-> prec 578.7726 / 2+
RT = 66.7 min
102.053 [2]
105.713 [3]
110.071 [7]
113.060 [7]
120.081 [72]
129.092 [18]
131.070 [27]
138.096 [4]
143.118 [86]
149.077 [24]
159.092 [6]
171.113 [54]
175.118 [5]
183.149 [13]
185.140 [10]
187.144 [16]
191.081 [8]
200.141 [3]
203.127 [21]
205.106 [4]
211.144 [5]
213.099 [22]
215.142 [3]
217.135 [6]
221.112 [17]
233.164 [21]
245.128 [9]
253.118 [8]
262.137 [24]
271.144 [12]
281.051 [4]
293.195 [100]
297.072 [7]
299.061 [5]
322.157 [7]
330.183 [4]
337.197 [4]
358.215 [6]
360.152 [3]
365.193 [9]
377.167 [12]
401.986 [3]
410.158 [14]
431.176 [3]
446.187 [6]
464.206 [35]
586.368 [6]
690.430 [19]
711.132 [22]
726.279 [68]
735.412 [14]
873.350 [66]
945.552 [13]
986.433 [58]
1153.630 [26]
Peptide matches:
1. AVLFC(mmts)LSDDK (very strong, 99%)
Modified residues: methylthio (MMTS) blocking on C5 | Chemical formula: C50H81N11O16S2 | Mass error: +0.2 ppm | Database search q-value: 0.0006 | Neutral mass: 1155.531 Da | Residues the ladder does not order: A1-V2, C5-S7, D9-K10
Peak assignments: {"imm F": 120.08, "a2": 143.12, "b2": 171.11, "y2": 262.14, "int FC(mmts)": 297.07, "y3": 377.17, "int LFC(mmts)": 410.16, "int LSDD": 431.18, "y4-H2O": 446.19, "y6": 726.28, "y7": 873.35, "y8": 986.43}

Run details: The origin of the sample is Acipenser baerii. Enzyme used for proteolysis: trypsin. Data acquired on Orbitrap Exploris 480.